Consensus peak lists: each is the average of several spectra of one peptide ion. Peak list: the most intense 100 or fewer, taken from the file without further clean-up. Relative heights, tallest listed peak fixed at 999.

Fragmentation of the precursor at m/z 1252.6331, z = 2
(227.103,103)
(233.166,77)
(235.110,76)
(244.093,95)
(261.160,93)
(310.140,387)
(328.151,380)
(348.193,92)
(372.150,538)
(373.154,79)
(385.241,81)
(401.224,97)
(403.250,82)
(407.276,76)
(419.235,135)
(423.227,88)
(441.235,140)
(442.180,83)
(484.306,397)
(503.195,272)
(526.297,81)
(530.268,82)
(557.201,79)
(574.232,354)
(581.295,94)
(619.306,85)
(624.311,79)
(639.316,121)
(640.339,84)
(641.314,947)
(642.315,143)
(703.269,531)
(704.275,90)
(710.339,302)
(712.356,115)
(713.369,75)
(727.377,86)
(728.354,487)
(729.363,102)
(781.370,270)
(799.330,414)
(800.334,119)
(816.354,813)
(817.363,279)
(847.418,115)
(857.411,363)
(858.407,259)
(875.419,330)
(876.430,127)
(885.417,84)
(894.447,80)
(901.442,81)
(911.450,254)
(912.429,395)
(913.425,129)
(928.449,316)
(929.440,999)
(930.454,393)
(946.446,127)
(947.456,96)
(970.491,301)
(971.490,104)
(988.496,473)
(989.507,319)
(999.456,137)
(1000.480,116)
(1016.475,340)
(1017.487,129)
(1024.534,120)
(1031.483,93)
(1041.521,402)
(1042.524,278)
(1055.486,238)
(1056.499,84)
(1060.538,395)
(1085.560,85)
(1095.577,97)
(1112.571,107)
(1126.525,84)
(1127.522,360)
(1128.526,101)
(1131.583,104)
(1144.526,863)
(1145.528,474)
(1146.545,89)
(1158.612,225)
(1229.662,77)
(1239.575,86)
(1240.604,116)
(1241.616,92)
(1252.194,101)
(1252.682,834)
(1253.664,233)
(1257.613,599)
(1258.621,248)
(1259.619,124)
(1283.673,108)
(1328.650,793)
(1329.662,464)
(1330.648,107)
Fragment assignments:
* 227.103 = internal-PE
* 233.166 = internal-FI-CO
* 235.110 = internal-SF
* 244.093 = b2
* 261.160 = internal-FI
* 310.140 = internal-PET-H2O
* 328.151 = internal-PET
* 348.193 = internal-SFI
* 372.150 = b3
* 373.154 = b3 M+1
* 419.235 = internal-SFIA
* 441.235 = internal-PETL
* 503.195 = b4
* 557.201 = b5-NH3
* 574.232 = b5
* 641.314 = internal-PETLAE
* 642.315 = internal-PETLAE M+1
* 703.269 = b6
* 704.275 = b6 M+1
* 799.330 = b7-NH3
* 800.334 = b7-NH3 M+1
* 816.354 = b7
* 817.363 = b7 M+1
* 901.442 = a8
* 929.440 = b8
* 930.454 = b8 M+1
* 999.456 = b9-NH3
* 1016.475 = b9
* 1017.487 = b9 M+1
* 1055.486 = b10-H2O
* 1056.499 = b10-H2O M+1
* 1126.525 = b11-H2O
* 1144.526 = b11
* 1145.528 = b11 M+1
* 1146.545 = b11 M+2
* 1158.612 = y11-H2O
* 1257.613 = b12
* 1258.621 = b12 M+1
* 1259.619 = b12 M+2
* 1328.650 = b13
* 1329.662 = b13 M+1
* 1330.648 = b13 M+2
Likeliest peptide: NEQMAELLSGALAPETLAESFIAV, probability 90%
Chemical formula: C110H178N26O38S
Calculated mass: 2503.2516 Da
Bond coverage: 11 of 23
Protein match: ATP synthase subunit delta (atpH, P0ABA4)
Position in protein: 41-64
Stretches of unproven order: N1-E2, G10-A11, P14-V24

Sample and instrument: Source organism: Escherichia coli. Fragmentation was done with HCD.